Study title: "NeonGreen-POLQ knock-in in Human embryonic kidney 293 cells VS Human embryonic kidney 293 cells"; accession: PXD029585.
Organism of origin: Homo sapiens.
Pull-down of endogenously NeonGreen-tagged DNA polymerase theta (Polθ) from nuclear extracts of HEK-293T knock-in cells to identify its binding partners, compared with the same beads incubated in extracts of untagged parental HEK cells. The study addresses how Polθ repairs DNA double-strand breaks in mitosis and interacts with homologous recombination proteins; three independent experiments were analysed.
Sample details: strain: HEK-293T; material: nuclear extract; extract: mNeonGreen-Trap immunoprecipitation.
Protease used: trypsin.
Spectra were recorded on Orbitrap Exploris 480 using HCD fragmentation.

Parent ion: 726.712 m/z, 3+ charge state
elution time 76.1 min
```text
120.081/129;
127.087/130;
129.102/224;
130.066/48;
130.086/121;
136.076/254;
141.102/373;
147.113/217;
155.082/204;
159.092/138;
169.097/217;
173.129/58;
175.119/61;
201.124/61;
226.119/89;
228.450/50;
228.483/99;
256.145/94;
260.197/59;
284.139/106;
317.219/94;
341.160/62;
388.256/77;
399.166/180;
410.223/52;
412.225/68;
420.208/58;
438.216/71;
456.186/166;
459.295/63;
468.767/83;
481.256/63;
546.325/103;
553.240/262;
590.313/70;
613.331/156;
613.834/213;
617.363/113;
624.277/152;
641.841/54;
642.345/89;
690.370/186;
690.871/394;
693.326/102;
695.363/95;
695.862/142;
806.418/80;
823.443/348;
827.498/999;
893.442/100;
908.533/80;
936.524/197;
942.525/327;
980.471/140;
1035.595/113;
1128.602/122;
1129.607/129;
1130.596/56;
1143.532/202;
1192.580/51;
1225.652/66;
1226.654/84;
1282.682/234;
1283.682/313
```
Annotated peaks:
m/z 147.113: y(1)
m/z 420.208: y(4)
m/z 590.313: y(6)
m/z 693.326: y(7)
m/z 806.418: y(8)
m/z 893.442: y(9)
m/z 980.471: y(10)
m/z 1143.532: y(11)
m/z 823.443: b(8)
m/z 412.225: b(8)++
m/z 936.524: b(9)
m/z 468.767: b(9)++
m/z 1035.595: b(10)
m/z 129.102: y(1)-H2O
m/z 130.086: y(1)-NH3
m/z 130.066: y(2)-NH3++
m/z 438.216: y(9)-H2O++
m/z 908.533: a(9)
m/z 136.076: Y immonium
Peptide matches: {"EGLRVPGNIVYSSLCGLGSEK": 0.99}
Mods: none
Formula: C94H156N26O31S
Monoisotopic mass: 2177.1151 Da
Share of listed intensity explained: 27%
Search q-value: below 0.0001
From protein: BCL-6 corepressor (BCOR, Q6W2J9)
Location: 80-100
Residues whose order the peaks leave open: E1-N8, G16-L17, G18-E20